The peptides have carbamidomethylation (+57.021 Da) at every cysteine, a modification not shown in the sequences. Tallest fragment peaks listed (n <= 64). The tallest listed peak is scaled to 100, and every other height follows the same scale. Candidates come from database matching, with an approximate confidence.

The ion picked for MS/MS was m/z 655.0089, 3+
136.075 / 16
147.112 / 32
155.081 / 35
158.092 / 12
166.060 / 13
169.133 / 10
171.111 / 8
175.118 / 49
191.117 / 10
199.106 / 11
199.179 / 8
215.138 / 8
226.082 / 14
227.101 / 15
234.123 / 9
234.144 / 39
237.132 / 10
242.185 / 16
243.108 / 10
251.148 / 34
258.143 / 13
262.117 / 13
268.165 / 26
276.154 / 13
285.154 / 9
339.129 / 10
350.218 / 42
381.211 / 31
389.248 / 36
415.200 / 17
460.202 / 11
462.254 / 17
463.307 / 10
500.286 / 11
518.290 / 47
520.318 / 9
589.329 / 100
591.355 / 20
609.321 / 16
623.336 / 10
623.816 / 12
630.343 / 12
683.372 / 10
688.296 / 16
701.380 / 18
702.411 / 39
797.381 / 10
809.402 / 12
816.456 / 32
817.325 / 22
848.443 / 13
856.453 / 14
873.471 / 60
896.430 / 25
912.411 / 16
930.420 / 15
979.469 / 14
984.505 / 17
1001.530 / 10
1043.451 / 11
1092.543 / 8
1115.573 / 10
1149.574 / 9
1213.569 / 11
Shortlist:
* LKTDTAAFNQGNLAETLR, almost certain
Modifications: none; Molecular formula: C84H139N25O29; Theoretical neutral mass: 1962.0171 Da; Bond coverage: 12 of 17; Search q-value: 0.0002; Protein match: Uncharacterized protein (NITMOv2_3174, A0A0K2GF39); Observed mass: 1962.005 Da
Ion assignments: 158.092 [y1-NH3] | 175.118 [y1] | 215.138 [internal TL] | 234.123 [internal FN-CO] | 242.185 [b2] | 243.108 [internal NQ] | 262.117 [internal FN] | 285.154 [internal GNL] | 389.248 [y3] | 500.286 [y4-H2O] | 518.290 [y4] | 589.329 [y5] | 630.343 [b6] | 683.372 [b7-H2O] | 701.380 [b7] | 702.411 [y6] | 816.456 [y7] | 848.443 [b8] | 856.453 [y8-NH3] | 873.471 [y8] | 984.505 [y9-NH3] | 1001.530 [y9] | 1115.573 [y10]

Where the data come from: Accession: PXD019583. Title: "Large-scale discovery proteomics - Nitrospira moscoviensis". organism=Nitrospira moscoviensis. The sample: run type: fraction series; strain: M-1; genome: NZ_CP011801.1; material: cells; medium: NOB mineral salts medium with nitrite; setting: membrane bioreactor, steady state; extract: soluble protein fraction, high pH reversed-phase fractionated; fraction: high pH fraction 5. Digestion of the proteins employed trypsin. Recorded on Q Exactive.